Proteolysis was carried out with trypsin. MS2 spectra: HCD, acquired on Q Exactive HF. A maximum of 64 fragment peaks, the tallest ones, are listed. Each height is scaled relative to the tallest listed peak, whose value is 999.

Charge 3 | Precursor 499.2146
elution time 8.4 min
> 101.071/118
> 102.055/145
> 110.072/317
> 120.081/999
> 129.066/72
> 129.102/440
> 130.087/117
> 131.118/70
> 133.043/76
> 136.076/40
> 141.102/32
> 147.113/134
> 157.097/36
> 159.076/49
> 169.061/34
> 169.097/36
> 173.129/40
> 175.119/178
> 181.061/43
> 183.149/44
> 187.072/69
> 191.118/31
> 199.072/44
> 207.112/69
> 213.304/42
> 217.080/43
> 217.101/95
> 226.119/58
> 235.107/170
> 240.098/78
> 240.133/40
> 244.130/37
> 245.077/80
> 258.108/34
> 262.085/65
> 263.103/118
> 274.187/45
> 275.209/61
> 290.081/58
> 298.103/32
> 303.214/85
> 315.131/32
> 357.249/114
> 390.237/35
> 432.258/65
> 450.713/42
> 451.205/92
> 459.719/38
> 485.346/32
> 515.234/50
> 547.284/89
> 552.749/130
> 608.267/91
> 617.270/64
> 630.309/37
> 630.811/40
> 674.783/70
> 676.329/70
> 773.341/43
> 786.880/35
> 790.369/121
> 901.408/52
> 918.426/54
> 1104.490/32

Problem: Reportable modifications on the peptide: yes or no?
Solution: No modifications to list.

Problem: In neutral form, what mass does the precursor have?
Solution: Multiplying (m/z − 1.00728) by 3 gives a neutral mass of 1494.622 Da.

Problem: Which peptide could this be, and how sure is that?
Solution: FDEGEQNEDEKR
Conf.: almost certain

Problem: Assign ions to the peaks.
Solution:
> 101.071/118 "imm. Q"
> 102.055/145 "imm. E"
> 110.072/317 "unassigned"
> 120.081/999 "imm. F"
> 129.066/72 "unassigned"
> 129.102/440 "unassigned"
> 130.087/117 "unassigned"
> 131.118/70 "unassigned"
> 133.043/76 "unassigned"
> 136.076/40 "unassigned"
> 141.102/32 "unassigned"
> 147.113/134 "unassigned"
> 157.097/36 "unassigned"
> 159.076/49 "EG-28 internal"
> 169.061/34 "EG-18 internal"
> 169.097/36 "unassigned"
> 173.129/40 "unassigned"
> 175.119/178 "y1"
> 181.061/43 "unassigned"
> 183.149/44 "unassigned"
> 187.072/69 "EG internal"
> 191.118/31 "unassigned"
> 199.072/44 "unassigned"
> 207.112/69 "unassigned"
> 213.304/42 "unassigned"
> 217.080/43 "DE-28 internal"
> 217.101/95 "unassigned"
> 226.119/58 "unassigned"
> 235.107/170 "a2"
> 240.098/78 "EQ-18 internal"
> 240.133/40 "unassigned"
> 244.130/37 "unassigned"
> 245.077/80 "DE internal"
> 258.108/34 "EQ internal"
> 262.085/65 "unassigned"
> 263.103/118 "b2"
> 274.187/45 "unassigned"
> 275.209/61 "unassigned"
> 290.081/58 "unassigned"
> 298.103/32 "unassigned"
> 303.214/85 "y2"
> 315.131/32 "GEQ internal"
> 357.249/114 "unassigned"
> 390.237/35 "unassigned"
> 432.258/65 "y3"
> 450.713/42 "y7-18^2"
> 451.205/92 "y7-17^2"
> 459.719/38 "y7^2"
> 485.346/32 "unassigned"
> 515.234/50 "y8-18^2"
> 547.284/89 "y4"
> 552.749/130 "y9^2"
> 608.267/91 "y10-18^2"
> 617.270/64 "y10^2"
> 630.309/37 "unassigned"
> 630.811/40 "unassigned"
> 674.783/70 "y11^2"
> 676.329/70 "y5"
> 773.341/43 "y6-17"
> 786.880/35 "unassigned"
> 790.369/121 "y6"
> 901.408/52 "y7-17"
> 918.426/54 "y7"
> 1104.490/32 "y9"

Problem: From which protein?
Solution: M-phase phosphoprotein 6 homolog (MPP6, P53725), residues 129 to 140.